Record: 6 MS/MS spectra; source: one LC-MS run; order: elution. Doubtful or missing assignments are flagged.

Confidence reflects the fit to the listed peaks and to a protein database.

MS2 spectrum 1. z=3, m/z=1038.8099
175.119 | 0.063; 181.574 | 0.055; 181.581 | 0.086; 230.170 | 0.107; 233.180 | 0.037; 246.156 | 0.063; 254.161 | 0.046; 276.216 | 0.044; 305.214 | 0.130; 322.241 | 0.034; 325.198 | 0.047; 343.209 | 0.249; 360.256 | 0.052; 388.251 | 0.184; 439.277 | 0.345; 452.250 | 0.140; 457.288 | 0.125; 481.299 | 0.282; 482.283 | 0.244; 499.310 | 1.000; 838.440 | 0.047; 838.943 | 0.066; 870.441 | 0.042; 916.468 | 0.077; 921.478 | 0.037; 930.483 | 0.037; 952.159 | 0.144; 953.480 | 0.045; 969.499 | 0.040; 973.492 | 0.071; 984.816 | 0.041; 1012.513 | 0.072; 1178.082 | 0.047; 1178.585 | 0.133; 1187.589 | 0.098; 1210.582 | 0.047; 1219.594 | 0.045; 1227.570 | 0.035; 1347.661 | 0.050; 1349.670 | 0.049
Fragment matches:
499.310 → y4+
481.299 → y4-H2O+
482.283 → y4-NH3+
452.250 → b1+
1178.585 → y11-H3PO4+
305.214 → tag ion
916.468 → b6-CH4SO+
1012.513 → y9+
175.119 → y1+
246.156 → y2+
325.198 → int PRA
870.441 → b10-H3PO4++
Putative peptide: (+304.21)-M(+15.99)PTQSDEEK(+304.21)S(+79.97)PS(+79.97)PTAEDPRAR at M+1, probability 0.55; else (+304.21)-M(+15.99)PTQS(+79.97)DEEK(+304.21)SPS(+79.97)PTAEDPRAR at M+1, probability 0.15; else (+304.21)-M(+15.99)PT(+79.97)QSDEEK(+304.21)SPS(+79.97)PTAEDPRAR at M+1, probability 0.10; else other, probability 0.20
Localization is not certain.

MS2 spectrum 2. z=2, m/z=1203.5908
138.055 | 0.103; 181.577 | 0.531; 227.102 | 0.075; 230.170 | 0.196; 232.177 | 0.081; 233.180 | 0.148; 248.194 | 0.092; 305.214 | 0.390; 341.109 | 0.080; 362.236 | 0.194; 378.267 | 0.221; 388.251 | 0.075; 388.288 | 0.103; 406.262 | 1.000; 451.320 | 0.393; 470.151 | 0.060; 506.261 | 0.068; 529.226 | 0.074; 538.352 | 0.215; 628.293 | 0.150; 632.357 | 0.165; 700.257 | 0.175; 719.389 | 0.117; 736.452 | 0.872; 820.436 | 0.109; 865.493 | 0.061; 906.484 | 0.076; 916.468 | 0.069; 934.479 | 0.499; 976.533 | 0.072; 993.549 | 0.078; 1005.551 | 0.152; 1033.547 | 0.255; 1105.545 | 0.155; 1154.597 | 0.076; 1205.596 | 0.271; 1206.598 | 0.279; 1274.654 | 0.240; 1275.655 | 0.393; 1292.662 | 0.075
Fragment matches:
406.262 → b1+
736.452 → y4+
934.479 → b6+
1275.655 → y9-H3PO4+ iso1
451.320 → y1+
305.214 → tag ion
1033.547 → b7+
1274.654 → y9-H3PO4+
378.267 → a1+
538.352 → y2+
632.357 → b3+
1005.551 → a7+
628.293 → int PESTNV
719.389 → b4+
820.436 → b5+
993.549 → y6+
906.484 → a6+
227.102 → int PE
529.226 → int PESTN
976.533 → y6-NH3+
916.468 → b6-H2O+
865.493 → y5+
Putative peptide: (+304.21)-TPESTNVPS(+79.97)DQEPTSK(+304.21) at M+1, probability 0.99
Modified residues: a TMTpro tag on the N-terminus, phosphorylation on S9 and a TMTpro tag on K16
Explained intensity: 67%

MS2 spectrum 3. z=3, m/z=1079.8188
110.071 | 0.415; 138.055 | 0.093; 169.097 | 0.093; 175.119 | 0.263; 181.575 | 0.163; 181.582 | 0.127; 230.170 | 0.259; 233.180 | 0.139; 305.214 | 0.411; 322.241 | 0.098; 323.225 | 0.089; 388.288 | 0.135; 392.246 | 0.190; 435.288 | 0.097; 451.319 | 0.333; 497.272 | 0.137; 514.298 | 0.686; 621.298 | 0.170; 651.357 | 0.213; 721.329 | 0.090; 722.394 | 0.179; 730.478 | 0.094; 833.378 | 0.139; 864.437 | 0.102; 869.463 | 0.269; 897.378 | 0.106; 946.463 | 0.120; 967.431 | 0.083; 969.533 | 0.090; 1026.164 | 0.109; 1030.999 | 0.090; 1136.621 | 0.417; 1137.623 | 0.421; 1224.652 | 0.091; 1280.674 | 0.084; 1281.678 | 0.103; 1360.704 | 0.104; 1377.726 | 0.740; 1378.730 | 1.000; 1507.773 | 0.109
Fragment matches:
1378.730 → y13+ iso1
1377.726 → y13+
514.298 → y4+
1137.623 → y10+ iso1
1136.621 → y10+
110.071 → immonium H
305.214 → tag ion
869.463 → y7+
175.119 → y1+
651.357 → y5+
392.246 → b1+
722.394 → y6+
621.298 → b3-H3PO4+
497.272 → y4-NH3+
897.378 → b5-H3PO4+
1360.704 → y13-NH3+
1281.678 → y12+ iso1
169.097 → int PA
1280.674 → y12+
Putative peptide: (+304.21)-SC(+57.02)S(+79.97)M(+15.99)ELHGEGNQEPGSPAVFAHPLER at M+1, probability 0.85; else other, probability 0.15
Modified residues: a TMTpro tag on the N-terminus, carbamidomethylation on C2, phosphorylation on S3 and oxidation on M4
Explained intensity: 69%

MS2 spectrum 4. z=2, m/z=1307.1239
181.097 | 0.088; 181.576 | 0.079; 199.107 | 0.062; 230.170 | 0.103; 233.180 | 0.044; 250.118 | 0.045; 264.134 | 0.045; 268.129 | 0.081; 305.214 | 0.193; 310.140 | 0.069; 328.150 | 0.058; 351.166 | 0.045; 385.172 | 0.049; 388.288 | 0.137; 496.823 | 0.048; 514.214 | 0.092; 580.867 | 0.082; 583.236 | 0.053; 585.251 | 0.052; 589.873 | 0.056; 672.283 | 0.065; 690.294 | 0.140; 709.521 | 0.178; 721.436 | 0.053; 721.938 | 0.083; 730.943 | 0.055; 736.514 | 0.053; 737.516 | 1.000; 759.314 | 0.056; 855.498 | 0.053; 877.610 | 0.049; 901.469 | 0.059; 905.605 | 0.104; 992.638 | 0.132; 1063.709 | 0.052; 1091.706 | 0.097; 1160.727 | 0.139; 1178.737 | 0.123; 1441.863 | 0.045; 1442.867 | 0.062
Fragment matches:
737.516 → b1+
305.214 → tag ion
709.521 → a1+
690.294 → y7+
1160.727 → b6-H2O+
992.638 → b4+
1178.737 → b6+
905.605 → b3+
1091.706 → b5+
514.214 → int PTEGE
181.097 → int PT-H2O
310.140 → int PTE-H2O
672.283 → y7-H2O+
199.107 → int PT
328.150 → int PTE
759.314 → y8-H3PO4+
585.251 → int PTEGEA
1063.709 → a5+
877.610 → a3+
385.172 → int PTEG
Putative peptide: (+304.21)-K(+304.21)PASVSPTT(+79.97)PTS(+79.97)PTEGEAS at M+1, probability 0.60; else (+304.21)-K(+304.21)PASVSPT(+79.97)TPTS(+79.97)PTEGEAS at M+1, probability 0.10; else (+304.21)-K(+304.21)PASVSPT(+79.97)T(+79.97)PTSPTEGEAS at M+1, probability 0.05; else other, probability 0.25
Localization is not certain.

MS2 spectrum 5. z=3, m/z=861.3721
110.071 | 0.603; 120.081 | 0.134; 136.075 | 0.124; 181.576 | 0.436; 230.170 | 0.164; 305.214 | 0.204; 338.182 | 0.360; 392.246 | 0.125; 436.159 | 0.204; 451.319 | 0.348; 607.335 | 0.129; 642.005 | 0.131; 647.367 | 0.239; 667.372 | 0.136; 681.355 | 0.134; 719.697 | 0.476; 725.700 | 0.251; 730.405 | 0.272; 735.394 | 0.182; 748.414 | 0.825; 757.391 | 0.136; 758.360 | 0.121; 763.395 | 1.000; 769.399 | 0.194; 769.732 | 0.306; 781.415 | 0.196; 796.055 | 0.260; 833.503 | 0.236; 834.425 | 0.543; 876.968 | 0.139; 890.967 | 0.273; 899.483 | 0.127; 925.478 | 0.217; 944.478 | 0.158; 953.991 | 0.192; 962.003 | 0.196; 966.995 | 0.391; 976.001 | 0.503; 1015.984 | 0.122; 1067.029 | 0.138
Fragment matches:
110.071 → immonium H
834.425 → b11-H3PO4++
338.182 → y3-H3PO4+
890.967 → b12-H3PO4++
436.159 → y3+
305.214 → tag ion
781.415 → b4+
735.394 → b9++
944.478 → b5+
667.372 → b3+
120.081 → immonium F
607.335 → b7++
392.246 → b1+
136.075 → immonium Y
Putative peptide: (+304.21)-SFQNYIRQQS(+79.97)EIS(+79.97)THS(+79.97)I, probability 0.75; else (+304.21)-SFQNYIRQQS(+79.97)EIST(+79.97)HS(+79.97)I, probability 0.20; else (+304.21)-SFQNYIRQQS(+79.97)EIS(+79.97)T(+79.97)HSI, probability 0.05
Localization is not certain.

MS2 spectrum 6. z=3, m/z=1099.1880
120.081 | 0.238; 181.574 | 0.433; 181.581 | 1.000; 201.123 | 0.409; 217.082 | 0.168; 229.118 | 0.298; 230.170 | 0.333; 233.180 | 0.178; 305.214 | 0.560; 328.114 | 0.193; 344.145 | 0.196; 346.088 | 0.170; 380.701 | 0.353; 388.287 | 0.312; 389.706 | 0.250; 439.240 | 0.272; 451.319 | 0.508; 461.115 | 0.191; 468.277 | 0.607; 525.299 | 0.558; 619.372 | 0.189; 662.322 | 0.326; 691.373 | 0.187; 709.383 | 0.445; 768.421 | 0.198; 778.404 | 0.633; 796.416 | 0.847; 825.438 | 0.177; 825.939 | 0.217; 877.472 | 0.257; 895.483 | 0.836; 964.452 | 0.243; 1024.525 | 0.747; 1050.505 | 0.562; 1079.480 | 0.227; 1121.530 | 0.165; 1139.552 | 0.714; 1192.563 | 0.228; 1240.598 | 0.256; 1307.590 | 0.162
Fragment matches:
1024.525 → y8+
1139.552 → y9+
305.214 → tag ion
451.319 → y1+
662.322 → y11-H2O++
768.421 → y4+
619.372 → a3+
Putative peptide: (+304.21)-LDNGMEMTTGVSQERSDDGAGAEGMK(+304.21) at M+1, probability 0.55; else (+304.21)-LDN(+0.98)GMEMTTGVSQERSDDGAGAEGMK(+304.21), probability 0.05; else other, probability 0.40
Deamidation and a 13C precursor both add about 1 Da.

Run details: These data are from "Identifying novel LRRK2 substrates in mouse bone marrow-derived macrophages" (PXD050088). Source organism: Mus musculus. The study asks how the Parkinson's disease-linked LRRK2 G2019S variant, and a kinase-dead D1994A mutant, change LRRK2 substrate phosphorylation in mouse bone marrow-derived macrophages after lysosomal damage. Wild-type and mutant macrophages, untreated or treated with LLOMe, were compared by TMTpro 16-plex proteomics and phosphoproteomics with four replicates per condition. Experimental condition: material: bone marrow-derived macrophages. The proteins had been digested by trypsin. Data were collected with HCD fragmentation on Orbitrap Eclipse.